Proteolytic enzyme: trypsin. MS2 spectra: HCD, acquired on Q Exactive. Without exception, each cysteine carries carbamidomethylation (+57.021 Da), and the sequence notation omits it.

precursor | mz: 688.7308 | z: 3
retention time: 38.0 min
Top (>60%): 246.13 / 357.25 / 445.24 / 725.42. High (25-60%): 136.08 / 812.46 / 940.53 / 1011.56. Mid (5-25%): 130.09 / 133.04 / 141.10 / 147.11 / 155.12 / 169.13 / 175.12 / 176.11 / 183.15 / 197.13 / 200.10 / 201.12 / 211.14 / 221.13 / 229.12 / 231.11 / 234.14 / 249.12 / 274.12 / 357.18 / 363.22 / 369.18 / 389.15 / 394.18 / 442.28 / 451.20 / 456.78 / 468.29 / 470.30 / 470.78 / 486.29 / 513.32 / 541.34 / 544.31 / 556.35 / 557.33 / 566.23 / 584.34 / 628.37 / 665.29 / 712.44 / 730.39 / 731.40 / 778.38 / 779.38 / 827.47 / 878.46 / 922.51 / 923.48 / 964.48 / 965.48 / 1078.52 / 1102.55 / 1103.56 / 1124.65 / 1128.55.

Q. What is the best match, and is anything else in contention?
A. KVNEIKDILAQSPAAEPLK (confident, 99%)

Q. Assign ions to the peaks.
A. y1-NH3 (130.09), y1 (147.11), internal AQ (200.10), internal DI-CO (201.12), b2-NH3 (211.14), internal DI (229.12), internal NEI (357.18), y3 (357.25), y7++ (363.22), internal PAAE (369.18), y4-H2O (468.29), b8++ (470.78), y4 (486.29), a5 (556.35), y5 (557.33), b5 (584.34), y6 (628.37), b6 (712.44), y7 (725.42), y8 (812.46), b7 (827.47), y9-H2O (922.51), y9-NH3 (923.48), y9 (940.53), y10 (1011.56), y11 (1124.65)
Likely also present: FTYSVLVDGCSK/2 at m/z 688.34, with y2 (234.14), b2 (249.12), y3 (394.18), y4 (451.20), y7 (778.38), y9 (964.48)